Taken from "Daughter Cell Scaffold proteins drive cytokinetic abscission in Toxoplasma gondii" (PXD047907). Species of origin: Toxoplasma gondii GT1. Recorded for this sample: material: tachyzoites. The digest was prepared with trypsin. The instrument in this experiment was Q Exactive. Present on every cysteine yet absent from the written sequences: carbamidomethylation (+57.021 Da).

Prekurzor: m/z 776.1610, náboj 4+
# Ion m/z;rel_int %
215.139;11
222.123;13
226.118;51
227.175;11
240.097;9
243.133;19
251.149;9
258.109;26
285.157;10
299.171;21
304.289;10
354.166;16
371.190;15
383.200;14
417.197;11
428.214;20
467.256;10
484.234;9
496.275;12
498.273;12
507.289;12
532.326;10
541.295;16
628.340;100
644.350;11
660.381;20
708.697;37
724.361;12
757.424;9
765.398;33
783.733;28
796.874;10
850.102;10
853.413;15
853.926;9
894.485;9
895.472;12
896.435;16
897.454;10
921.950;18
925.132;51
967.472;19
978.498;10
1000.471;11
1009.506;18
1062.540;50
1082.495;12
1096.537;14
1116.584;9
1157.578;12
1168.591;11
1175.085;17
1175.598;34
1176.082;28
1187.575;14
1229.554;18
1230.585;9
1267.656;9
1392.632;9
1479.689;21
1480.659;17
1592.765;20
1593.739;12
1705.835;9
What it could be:
1. GIQELLVPQPALHLLSYFDAMHPENLR	secure
PTMs: none
Elemental formula: C142H221N37O39S
Theoretical neutral mass: 3100.6168 Da
Error: -0.6 ppm
Share of listed intensity explained: 62%
Source protein: Transmembrane protein (TGGT1_258870B, S7W7E3)
Location: 347-373
Measured neutral mass: 3100.615 Da
Order not fixed by the main ion series: G1-Q3, L6-V7, P8-Q9, P10-A11, P23-R27
Peak labels:
  628.34 y_5
  765.40 y_6
  383.20 y_6^2
  896.44 y_7
  967.47 y_8
  484.23 y_8^2
  1082.50 y_9
  1229.55 y_10
  1392.63 y_11
  1479.69 y_12
  1592.77 y_13
  796.87 y_13^2
  1705.84 y_14
  853.41 y_14^2
  921.95 y_15^2
  978.50 y_16^2
  1062.54 y_18^2
  708.70 y_18^3
  1175.09 y_20^2
  783.73 y_20^3
  299.17 b_3
  428.21 b_4
  541.30 b_5
  215.14 internal EL-CO
  226.12 internal PQ
  227.18 internal LL
  240.10 internal QE-H2O
  243.13 internal EL
  251.15 internal LH
  258.11 internal QE
  371.19 internal IQE
  507.29 internal PQPAL
  532.33 internal PALHL
  644.35 internal PQPALH